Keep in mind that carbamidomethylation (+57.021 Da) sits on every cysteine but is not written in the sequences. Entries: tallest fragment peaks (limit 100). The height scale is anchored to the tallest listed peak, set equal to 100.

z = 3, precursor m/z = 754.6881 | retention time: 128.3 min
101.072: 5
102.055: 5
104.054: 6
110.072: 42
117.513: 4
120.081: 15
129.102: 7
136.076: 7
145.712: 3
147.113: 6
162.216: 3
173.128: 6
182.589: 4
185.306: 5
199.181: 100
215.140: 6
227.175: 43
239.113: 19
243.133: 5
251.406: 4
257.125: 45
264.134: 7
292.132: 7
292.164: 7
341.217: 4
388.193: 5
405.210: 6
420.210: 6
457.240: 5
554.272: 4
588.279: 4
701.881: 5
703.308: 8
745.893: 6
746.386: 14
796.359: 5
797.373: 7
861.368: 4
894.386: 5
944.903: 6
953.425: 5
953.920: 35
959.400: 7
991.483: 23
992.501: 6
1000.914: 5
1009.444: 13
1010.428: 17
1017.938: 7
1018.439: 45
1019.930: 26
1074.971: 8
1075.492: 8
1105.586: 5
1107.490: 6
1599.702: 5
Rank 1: LLEGEESRLESGMQN[+0.9840]MSIHT (0.85)
Chemical formula: C92H152N26O36S2 | Theoretical neutral mass: 2261.0304 Da | Taxon: Homo sapiens
Annotation: {"257.125": "y(2)", "457.240": "y(4)", "588.279": "y(5)", "703.308": "y(6)", "796.359": "y(14)++", "953.920": "y(17)++", "1018.439": "y(18)++", "1074.971": "y(19)++", "227.175": "b(2)", "102.055": "y(1)-H2O", "239.113": "y(2)-H2O", "944.903": "y(17)-H2O++", "1009.444": "y(18)-H2O++", "199.181": "a(2)", "215.140": "internal LE-CO", "243.133": "internal LE", "101.072": "imm Q", "104.054": "imm M", "110.072": "imm H"}

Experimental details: Organism of origin: Homo sapiens. Experimental condition: method: Q Exactive, LC-MS/MS. Fragmentation mode: HCD.